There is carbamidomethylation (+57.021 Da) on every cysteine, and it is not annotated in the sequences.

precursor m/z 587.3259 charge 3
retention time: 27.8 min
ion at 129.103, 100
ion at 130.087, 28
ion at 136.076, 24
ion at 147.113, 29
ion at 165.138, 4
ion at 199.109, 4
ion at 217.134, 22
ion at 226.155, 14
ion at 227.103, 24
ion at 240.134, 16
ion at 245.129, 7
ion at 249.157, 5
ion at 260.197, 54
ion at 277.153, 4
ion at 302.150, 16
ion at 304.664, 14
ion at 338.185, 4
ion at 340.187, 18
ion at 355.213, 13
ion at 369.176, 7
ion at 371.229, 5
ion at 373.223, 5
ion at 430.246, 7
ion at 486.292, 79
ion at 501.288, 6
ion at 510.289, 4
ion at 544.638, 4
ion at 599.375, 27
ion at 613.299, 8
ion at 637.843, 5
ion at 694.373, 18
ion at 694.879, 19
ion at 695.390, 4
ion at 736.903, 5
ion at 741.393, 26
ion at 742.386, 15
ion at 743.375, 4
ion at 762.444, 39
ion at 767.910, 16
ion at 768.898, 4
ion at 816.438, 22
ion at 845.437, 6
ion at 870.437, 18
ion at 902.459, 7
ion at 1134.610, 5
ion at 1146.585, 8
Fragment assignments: y1 +K = 147.11 | y2 +L = 260.20 | y4 +PE = 486.29 | y5 +L = 599.38 | y6 +Y = 762.44 | y8++ +EK = 510.29 | y9 +D = 1134.61 | y12++ +GPV = 694.37 | y13++ +F = 767.91 | y14++ +P = 816.44 | b2 +KP = 226.16 | b3 +F = 373.22 | b4 +G = 430.25 | b7 +PVD = 741.39 | b8 +E = 870.44 | b11++ +KYL = 637.84 | y1-H2O = 129.10 | y1-NH3 = 130.09 | y3-H2O = 371.23 | y8-H2O++ = 501.29 | b3-H2O = 355.21 | internal PE-CO = 199.11 | internal PF-CO = 217.13 | internal PE = 227.10 | internal PF = 245.13 | internal YL = 277.15 | internal PFG = 302.15 | internal LPE = 340.19 | internal GPVD = 369.18 | internal PFGPVD = 613.30 | imm Y = 136.08 | y12++ isotope = 694.88
Match: KPFGPVDEKYLPELK - confident, 99%
Chemical formula: C84H130N18O23
Precursor error: +0.1 ppm
Matched intensity: 87%
Backbone bonds with an ion: 12 of 14

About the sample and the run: The digestion used trypsin. Run on Q Exactive, fragmented with HCD.